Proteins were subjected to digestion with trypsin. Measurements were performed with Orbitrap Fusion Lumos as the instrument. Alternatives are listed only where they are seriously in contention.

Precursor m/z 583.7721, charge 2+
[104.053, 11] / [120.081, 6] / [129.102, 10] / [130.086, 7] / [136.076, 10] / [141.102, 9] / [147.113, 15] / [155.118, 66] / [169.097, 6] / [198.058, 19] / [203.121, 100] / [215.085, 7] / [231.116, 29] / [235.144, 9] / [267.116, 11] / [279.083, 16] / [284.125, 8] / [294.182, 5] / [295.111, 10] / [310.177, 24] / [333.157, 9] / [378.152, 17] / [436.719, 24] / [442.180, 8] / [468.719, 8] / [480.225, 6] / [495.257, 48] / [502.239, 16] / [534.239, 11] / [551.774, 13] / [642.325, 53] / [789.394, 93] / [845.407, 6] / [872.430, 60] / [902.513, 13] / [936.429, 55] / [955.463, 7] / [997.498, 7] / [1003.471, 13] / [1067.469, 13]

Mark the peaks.
147.113 -> y1; 310.177 -> y2; 495.257 -> y4; 642.325 -> y5; 789.394 -> y6; 936.429 -> y7; 468.719 -> y7 2+; 1067.469 -> y8; 534.239 -> y8 2+; 231.116 -> b2; 378.152 -> b3; 129.102 -> y1-H2O; 130.086 -> y1-NH3; 872.430 -> y7-CH4SO; 436.719 -> y7-CH4SO 2+; 1003.471 -> y8-CH4SO; 502.239 -> y8-CH4SO 2+; 203.121 -> a2; 551.774 -> precursor-CH4SO 2+; 267.116 -> internal M(+15.99)F-CO; 279.083 -> internal MM(+15.99); 295.111 -> internal M(+15.99)F; 333.157 -> internal FGQ; 442.180 -> internal M(+15.99)FF; 480.225 -> internal FFGQ; 104.053 -> immonium M; 120.081 -> immonium F; 136.076 -> immonium Y

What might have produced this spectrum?
VMM(+15.99)FFGQYK
Match probability: 99%

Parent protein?
Band 7 protein (CLI71_06175, A0A2A6EFW7), residues 77 to 85; number of other genes with the same peptide: 9.

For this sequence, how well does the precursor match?
By calculation the m/z is 583.7723, which means an error of -0.3 ppm.

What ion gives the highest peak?
The ion a2 gives the peak at m/z 203.121; it corresponds to the first 2 residues (VM), charge 1+, minus CO.

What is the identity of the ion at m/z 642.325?
m/z 642.325 represents y5, namely the last 5 residues (FGQYK), charge 1+.